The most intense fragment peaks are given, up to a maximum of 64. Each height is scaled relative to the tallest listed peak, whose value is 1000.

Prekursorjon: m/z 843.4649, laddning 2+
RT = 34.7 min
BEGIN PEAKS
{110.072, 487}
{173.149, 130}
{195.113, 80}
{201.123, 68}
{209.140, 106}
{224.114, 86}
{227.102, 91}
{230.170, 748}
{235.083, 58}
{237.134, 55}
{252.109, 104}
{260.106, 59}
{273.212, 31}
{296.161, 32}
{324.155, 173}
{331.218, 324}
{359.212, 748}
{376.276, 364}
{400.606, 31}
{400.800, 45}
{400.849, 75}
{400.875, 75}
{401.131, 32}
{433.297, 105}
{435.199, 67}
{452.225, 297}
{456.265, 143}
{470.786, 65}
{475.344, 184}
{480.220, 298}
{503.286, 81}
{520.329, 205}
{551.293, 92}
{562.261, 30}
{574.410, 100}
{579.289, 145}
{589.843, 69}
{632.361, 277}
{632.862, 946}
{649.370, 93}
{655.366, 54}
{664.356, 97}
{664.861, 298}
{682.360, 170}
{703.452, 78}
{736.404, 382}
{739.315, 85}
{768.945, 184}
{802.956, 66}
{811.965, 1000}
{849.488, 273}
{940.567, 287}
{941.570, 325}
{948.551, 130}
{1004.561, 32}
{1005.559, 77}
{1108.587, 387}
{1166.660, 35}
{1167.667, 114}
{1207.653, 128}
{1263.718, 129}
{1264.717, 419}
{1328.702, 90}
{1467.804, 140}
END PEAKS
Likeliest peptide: (+229.16)-EPPEPGM(+15.99)EVVK(+229.16) 0.99
Modified residues: a TMT 6/10/11-plex tag on the N-terminus, oxidation on M7 and a TMT 6/10/11-plex tag on K11; Calculated monoisotopic mass: 1684.9112 Da; Precursor mass error: +2.4 ppm; Matched intensity: 33%; Source protein: Phosphoribosylformylglycinamidine synthase (Pfas, D4AB17); Species: Rattus norvegicus; Order not fixed by the main ion series: P3-E4, P5-M7
Ions assigned: {"whole tag": 230.17, "a1": 331.22, "b1": 359.21, "y1": 376.28, "b2": 456.27, "y2": 475.34, "y3": 574.41, "y10-CH4SO++": 632.36, "y10++": 664.36, "b4": 682.36, "y4": 703.45, "y7-CH4SO": 940.57, "y7-CH4SO isotope": 941.57, "y7": 1004.56, "y9-CH4SO": 1166.66, "y10-CH4SO": 1263.72}

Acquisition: The sample derives from Rattus norvegicus. The peptides result from digestion with trypsin. Measured on Q Exactive (HCD).